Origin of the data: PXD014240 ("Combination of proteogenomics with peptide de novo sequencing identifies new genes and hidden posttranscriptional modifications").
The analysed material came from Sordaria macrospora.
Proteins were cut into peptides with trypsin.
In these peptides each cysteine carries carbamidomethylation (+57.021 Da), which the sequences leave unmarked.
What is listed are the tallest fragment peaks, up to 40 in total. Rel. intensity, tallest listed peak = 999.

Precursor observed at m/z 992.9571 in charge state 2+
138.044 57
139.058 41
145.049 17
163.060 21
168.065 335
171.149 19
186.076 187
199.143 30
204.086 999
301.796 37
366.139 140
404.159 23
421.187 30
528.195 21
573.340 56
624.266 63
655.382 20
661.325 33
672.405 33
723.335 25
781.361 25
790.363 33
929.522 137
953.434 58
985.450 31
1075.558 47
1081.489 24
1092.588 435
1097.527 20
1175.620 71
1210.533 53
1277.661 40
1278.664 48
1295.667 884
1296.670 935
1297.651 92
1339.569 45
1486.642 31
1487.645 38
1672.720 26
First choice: VVINFVCN[+892.3172]K, highly likely
Modifications: an N-glycan of composition HexNAc2Hex3 on N8; Chemical formula: C83H137N15O38S; Matched intensity: 79%; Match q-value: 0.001; Species: Sordaria macrospora; Observed mass: 1983.900 Da; Residues whose order the peaks leave open: N4-F5, C7-K9
Peak annotations:
421.187  y3
781.361  y6
199.143  b2
573.340  b5
672.405  b6
404.159  y3-NH3
655.382  b6-NH3
171.149  a2
168.065  HexNAc-2H2O oxonium
186.076  HexNAc-H2O oxonium
204.086  HexNAc oxonium
366.139  HexHexNAc oxonium
528.195  Hex2HexNAc oxonium
1092.588  Y0
1295.667  Y1
1296.670  Y1 13C